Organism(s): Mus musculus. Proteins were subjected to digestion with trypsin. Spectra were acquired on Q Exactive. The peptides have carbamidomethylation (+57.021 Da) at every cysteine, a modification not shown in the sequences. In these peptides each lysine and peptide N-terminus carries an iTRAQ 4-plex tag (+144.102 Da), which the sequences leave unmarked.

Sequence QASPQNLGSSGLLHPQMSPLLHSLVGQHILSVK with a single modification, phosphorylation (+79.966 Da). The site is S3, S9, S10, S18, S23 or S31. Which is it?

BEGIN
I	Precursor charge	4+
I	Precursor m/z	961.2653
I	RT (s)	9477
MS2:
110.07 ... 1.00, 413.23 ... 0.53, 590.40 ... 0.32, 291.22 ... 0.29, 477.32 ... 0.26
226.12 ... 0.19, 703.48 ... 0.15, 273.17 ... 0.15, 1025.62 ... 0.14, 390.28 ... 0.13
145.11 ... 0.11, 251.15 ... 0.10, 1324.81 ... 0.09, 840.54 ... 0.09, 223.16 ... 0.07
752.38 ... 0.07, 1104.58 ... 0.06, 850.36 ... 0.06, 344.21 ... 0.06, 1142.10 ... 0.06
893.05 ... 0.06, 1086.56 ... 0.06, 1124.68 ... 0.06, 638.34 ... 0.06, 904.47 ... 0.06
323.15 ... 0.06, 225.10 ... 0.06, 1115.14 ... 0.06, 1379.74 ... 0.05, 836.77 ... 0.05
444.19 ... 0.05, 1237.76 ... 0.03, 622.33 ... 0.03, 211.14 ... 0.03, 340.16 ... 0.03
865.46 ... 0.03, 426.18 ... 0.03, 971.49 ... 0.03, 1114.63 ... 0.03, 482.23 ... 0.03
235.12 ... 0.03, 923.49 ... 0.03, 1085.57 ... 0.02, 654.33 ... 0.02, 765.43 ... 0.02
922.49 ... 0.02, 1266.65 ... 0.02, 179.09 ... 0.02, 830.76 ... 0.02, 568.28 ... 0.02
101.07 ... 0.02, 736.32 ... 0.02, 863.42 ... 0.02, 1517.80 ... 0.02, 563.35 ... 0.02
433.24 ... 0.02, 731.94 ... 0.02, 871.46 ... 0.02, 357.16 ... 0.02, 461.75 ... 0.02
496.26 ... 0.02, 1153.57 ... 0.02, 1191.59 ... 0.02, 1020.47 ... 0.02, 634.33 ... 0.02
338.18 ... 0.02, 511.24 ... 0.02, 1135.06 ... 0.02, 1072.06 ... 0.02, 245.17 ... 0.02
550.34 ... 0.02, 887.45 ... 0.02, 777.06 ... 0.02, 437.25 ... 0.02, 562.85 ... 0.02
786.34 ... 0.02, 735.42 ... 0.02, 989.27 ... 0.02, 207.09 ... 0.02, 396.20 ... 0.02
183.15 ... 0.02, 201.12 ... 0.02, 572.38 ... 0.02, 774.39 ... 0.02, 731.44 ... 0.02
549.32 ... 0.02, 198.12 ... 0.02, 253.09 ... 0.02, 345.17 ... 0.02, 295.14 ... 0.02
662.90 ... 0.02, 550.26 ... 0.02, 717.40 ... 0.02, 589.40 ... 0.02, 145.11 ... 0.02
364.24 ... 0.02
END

The modified residue is S3: QAS[Phospho]PQNLGSSGLLHPQMSPLLHSLVGQHILSVK. b5 at 736.32 and b6 at 850.36: consistent with S3, not with S9. Putting the modification on S3 matches b5 at 736.32 and b6 at 850.36; putting it on S10 does not. Putting the modification on S3 matches b5 at 736.32, b6 at 850.36 and y19^2 at 1114.63; putting it on S18 does not.

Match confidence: 0.99
Annotated peaks:
291.22,y1
390.28,y2
477.32,y3
590.40,y4
703.48,y5
840.54,y6
1025.62,y8
1124.68,y9
562.85,y9^2
1324.81,y11
662.90,y11^2
731.44,y12^2
563.35,y14^3
893.05,y15^2
1114.63,y19^2
273.17,b1
344.21,b2
736.32,b5
850.36,b6
1020.47,b8
572.38,y4-H2O
413.23,b3-H3PO4
638.34,b5-H3PO4
752.38,b6-H3PO4
865.46,b7-H3PO4
922.49,b8-H3PO4
1153.57,b11-H3PO4
1266.65,b12-H3PO4
1379.74,b13-H3PO4
871.46,b16-H3PO4^2
1085.57,b20-H3PO4^2
1142.10,b21-H3PO4^2
245.17,a1
183.15,PL-CO internal
198.12,PQ-CO internal
201.12,SL internal
207.09,HS-H2O internal
211.14,PL internal
223.16,LH-CO internal
225.10,HS internal
226.12,PQ internal
235.12,HP internal
251.15,LH internal
323.15,GQH internal
338.18,LHS internal
340.16,PQN internal
357.16,PQM internal
364.24,LLH internal
437.25,HSLV internal
444.19,PQMS internal
654.33,PQMSPL internal
101.07,Q immonium
110.07,H immonium
145.11,whole tag
731.94,y12^2+i
923.49,b8-H3PO4+i
1115.14,y19^2+i